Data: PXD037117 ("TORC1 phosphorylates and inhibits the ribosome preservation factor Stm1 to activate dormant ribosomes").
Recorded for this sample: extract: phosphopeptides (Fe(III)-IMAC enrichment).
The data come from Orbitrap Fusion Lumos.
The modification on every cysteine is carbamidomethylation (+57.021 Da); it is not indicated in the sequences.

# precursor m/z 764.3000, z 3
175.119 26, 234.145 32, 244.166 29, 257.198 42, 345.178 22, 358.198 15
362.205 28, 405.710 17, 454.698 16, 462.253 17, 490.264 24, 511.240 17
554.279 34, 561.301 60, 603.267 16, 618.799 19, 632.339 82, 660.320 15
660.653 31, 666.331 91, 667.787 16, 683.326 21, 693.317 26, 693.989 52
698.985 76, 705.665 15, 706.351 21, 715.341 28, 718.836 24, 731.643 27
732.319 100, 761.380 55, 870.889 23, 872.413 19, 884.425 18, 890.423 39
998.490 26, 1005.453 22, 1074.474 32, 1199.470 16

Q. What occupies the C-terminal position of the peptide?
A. Lysine (K).

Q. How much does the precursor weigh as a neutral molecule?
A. (m/z − 1.00728) × 3 = 2289.878 Da.

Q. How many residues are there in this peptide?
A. A total of 19 residues.

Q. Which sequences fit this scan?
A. {"KKS(ph)KGDS(ph)DIS(ph)DEEAAQQSK": "99%"}

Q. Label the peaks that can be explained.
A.
234.145 → y(2)
362.205 → y(3)
490.264 → y(4)
561.301 → y(5)
632.339 → y(6)
761.380 → y(7)
890.423 → y(8)
1005.453 → y(9)
257.198 → b(2)
345.178 → y(3)-17
872.413 → y(8)-18
1074.474 → y(10)-98
454.698 → b(8)-98^2
511.240 → b(9)-98^2
731.643 → prec-98^3

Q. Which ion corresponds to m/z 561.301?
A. That's y(5) at m/z 561.301, in other words the last 5 residues (AQQSK), charge 1+.

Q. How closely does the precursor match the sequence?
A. The mass error is -1.0 ppm, as the calculated m/z is 764.3008.

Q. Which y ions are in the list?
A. y2, y3, y4, y5, y6, y7, y8 and y9.

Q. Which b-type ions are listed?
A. b2.